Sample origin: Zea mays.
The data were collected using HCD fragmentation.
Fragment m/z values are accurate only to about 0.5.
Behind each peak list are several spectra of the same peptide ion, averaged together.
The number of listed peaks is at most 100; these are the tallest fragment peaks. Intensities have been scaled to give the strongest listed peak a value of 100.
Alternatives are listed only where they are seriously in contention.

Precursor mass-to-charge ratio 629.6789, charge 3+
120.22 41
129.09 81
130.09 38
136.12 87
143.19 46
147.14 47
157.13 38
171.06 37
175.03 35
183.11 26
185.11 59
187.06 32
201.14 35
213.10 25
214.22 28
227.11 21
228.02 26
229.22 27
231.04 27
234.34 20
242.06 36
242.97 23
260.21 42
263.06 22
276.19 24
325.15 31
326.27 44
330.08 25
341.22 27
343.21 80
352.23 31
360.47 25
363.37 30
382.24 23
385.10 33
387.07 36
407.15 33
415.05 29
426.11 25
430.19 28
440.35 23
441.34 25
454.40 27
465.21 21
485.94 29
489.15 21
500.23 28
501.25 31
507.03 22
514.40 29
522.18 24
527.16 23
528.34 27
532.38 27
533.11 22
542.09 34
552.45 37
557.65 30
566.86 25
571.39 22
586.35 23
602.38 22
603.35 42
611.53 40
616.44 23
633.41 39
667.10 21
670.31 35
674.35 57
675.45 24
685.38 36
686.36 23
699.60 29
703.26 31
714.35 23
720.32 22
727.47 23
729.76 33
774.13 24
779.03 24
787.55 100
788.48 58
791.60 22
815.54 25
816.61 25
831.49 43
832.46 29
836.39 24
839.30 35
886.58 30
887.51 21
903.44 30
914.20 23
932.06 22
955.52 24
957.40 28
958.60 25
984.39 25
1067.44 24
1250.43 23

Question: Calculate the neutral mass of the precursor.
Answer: 1886.015 Da, the result of (m/z minus 1.00728) times 3.

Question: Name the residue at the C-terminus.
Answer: The residue is lysine (K).

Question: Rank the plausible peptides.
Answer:
  NPINYTQVAVLADDILK	99%

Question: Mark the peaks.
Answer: 787.55 [y7], 136.12 [Imm-Y], 129.09 [y1-H2O], 788.48 [y7 M+1], 674.35 [y6], 147.14 [y1], 831.49 [b7], 603.35 [y5], 260.21 [y2], 685.38 [b6-H2O], 703.26 [b6], 325.15 [b3], 501.25 [b9++], 886.58 [y8], 832.46 [b7 M+1], 675.45 [y6 M+1], 586.35 [y5-NH3], 602.38 [b5], 887.51 [y8 M+1]